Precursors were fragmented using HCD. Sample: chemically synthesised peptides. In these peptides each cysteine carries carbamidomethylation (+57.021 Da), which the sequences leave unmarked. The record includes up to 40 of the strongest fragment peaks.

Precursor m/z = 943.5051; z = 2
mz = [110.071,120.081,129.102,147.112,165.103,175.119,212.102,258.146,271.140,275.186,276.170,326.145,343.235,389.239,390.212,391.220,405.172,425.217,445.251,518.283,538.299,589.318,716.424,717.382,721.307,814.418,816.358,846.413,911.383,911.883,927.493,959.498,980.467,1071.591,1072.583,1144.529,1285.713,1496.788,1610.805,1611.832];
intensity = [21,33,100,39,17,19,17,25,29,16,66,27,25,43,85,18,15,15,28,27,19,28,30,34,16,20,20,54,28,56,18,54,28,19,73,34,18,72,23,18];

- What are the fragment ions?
  147.11 [y1] | 389.24 [y3] | 518.28 [y4] | 589.32 [y5] | 717.38 [y6] | 846.41 [y7] | 959.50 [y8] | 1072.58 [y9] | 1285.71 [y11] | 1496.79 [y13] | 276.17 [b2] | 390.21 [b3] | 814.42 [b7] | 927.49 [b8] | 129.10 [y1-H2O] | 258.15 [y2-H2O] | 212.10 [internal NP] | 326.15 [internal NPN] | 538.30 [internal PNNVL] | 120.08 [imm. F]

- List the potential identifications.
  FKNPNNVLIEQAELEK (0.99)

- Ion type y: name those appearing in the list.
  y1, y3, y4, y5, y6, y7, y8, y9, y11 and y13.

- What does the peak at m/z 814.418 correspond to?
  The ion observed at m/z 814.418 is b7. It represents the first 7 residues (FKNPNNV), charge 1+.

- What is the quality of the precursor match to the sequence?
  From the calculated m/z, 943.5045, an error of +0.6 ppm follows.

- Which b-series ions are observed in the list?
  b2, b3, b7 and b8.